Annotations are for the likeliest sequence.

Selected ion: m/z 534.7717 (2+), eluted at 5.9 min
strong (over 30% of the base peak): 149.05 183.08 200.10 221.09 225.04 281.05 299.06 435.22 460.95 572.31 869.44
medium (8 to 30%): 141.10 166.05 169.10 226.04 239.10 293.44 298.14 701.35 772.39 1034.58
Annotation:
mz,ion
572.31,y5
701.35,y6 +E
772.39,y7 +A
869.44,y8 +P
435.22,y8²⁺
200.10,b2 +AQ
183.08,b2-NH3
141.10,PA-CO internal
169.10,PA internal
298.14,PAE internal
Suggested sequence: AQPAEPQAEK
P(correct): 0.90
Modified residues: none
Elemental formula: C45H73N13O17
Theoretical neutral mass: 1067.5247 Da
Intensity explained: 49%
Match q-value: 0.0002
Species: Saccharomyces cerevisiae
Order not fixed by the main ion series: A1-Q2, P6-K10

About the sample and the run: Sample species: Saccharomyces cerevisiae. Cleaved with trypsin. Fragmentation technique: HCD.